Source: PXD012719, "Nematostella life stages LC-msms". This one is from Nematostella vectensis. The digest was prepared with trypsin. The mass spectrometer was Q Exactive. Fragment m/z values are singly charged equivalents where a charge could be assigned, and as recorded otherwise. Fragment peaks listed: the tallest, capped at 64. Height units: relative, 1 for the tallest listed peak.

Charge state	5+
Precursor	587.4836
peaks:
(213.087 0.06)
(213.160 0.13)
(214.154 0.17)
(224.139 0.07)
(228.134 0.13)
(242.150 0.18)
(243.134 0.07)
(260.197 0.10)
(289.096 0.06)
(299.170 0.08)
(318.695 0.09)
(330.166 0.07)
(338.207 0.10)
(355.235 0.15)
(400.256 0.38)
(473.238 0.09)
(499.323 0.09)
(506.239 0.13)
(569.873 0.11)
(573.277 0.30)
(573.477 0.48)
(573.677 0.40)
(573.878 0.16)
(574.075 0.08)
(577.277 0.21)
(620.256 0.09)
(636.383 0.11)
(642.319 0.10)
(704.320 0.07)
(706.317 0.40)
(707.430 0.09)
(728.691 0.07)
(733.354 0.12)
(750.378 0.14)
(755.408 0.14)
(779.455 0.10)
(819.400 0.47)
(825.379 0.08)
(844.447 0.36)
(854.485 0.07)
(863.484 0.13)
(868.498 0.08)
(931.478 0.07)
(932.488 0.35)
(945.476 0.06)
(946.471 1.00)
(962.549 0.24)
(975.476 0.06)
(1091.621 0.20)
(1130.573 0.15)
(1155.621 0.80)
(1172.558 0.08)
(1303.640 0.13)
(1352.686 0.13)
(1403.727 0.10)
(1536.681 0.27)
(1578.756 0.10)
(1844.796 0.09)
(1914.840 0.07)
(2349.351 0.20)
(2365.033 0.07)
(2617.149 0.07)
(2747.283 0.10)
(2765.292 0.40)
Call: APC(cam)GAVGHGAHYHSQSVESFFAHVPGVK
Conf.: 90%
Elemental formula: C131H189N39O37S; Calculated mass: 2932.3827 Da; Share of listed intensity explained: 25%; Backbone bonds with an ion: 8 of 27; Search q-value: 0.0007; Order not fixed by the main ion series: C3-H8, G9-Q15, S16-F20, F21-A22, P25-K28
Assigned peaks: y6²⁺ = 318.695; y4 = 400.256; y5 = 499.323; y27⁵⁺ = 573.277; y27⁵⁺ iso1 = 573.477; y27⁵⁺ iso2 = 573.677; y27⁵⁺ iso3 = 573.878; y6 = 636.383; y20³⁺ = 728.691; y8 = 854.485; y13 = 1403.727; b19-H2O = 1914.840; y26-H2O = 2747.283; y26 = 2765.292